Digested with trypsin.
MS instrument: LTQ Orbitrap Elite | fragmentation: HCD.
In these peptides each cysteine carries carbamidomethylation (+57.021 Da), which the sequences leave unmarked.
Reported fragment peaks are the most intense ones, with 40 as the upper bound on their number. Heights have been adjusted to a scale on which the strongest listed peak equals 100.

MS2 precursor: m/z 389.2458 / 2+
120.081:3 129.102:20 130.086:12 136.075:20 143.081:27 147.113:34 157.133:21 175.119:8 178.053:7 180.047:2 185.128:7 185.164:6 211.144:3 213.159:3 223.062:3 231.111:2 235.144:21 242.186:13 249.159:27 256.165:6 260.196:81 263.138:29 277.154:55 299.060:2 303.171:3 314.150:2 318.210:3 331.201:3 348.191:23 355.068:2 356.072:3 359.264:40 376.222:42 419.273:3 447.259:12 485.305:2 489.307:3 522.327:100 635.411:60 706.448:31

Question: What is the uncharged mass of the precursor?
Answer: Applying (m/z − 1.00728) × 2 yields 776.477 Da.

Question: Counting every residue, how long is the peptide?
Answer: Number of residues: 7.

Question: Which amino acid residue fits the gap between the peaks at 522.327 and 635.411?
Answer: The gap equals 113.084 and corresponds to leucine or isoleucine (L/I), which has a residue mass of 113.084.

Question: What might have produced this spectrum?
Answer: AAIYVLK
Assignment confidence: confident

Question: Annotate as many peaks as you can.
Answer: y1-H2O 129.102 | y1-NH3 130.086 | imm(Y) 136.075 | b2 143.081 | y1 147.113 | internal AI-CO 157.133 | internal AI 185.128 | internal VL-CO 185.164 | internal VL 213.159 | internal YV-CO 235.144 | y2-H2O 242.186 | internal IY-CO 249.159 | b3 256.165 | y2 260.196 | internal YV 263.138 | internal IY 277.154 | y5(2+) 318.210 | internal AIY 348.191 | y3 359.264 | internal IYV 376.222 | internal AIYV 447.259 | internal IYVL 489.307 | y4 522.327 | y5 635.411 | y6 706.448

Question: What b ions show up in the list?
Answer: b2 and b3.